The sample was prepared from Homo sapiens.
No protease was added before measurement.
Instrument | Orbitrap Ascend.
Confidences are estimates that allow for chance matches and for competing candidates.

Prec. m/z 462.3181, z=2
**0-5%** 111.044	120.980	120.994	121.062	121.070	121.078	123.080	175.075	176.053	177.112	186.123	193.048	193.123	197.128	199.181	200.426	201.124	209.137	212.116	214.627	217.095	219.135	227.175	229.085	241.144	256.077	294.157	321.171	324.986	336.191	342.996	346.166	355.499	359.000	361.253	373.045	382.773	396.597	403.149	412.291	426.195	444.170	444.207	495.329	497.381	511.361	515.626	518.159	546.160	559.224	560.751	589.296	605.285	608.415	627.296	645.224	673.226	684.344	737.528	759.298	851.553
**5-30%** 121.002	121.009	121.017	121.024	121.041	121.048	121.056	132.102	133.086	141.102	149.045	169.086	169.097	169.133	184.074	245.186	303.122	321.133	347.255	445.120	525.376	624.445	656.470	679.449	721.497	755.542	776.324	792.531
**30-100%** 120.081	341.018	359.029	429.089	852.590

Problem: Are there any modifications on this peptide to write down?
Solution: Negative.

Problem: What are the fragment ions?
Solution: 132.102 is y1, 245.186 is y2, 656.470 is y6, 755.542 is y7, 852.590 is y8, 169.097 is b2, 679.449 is b7, 792.531 is b8, 227.175 is y2-H2O, 141.102 is a2

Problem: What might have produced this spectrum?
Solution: APVGKLLLL
How sure: highly likely, 95%
Could also be: nothing close

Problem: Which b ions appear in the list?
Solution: b2, b7 and b8.

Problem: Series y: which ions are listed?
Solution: y1, y2, y6, y7 and y8.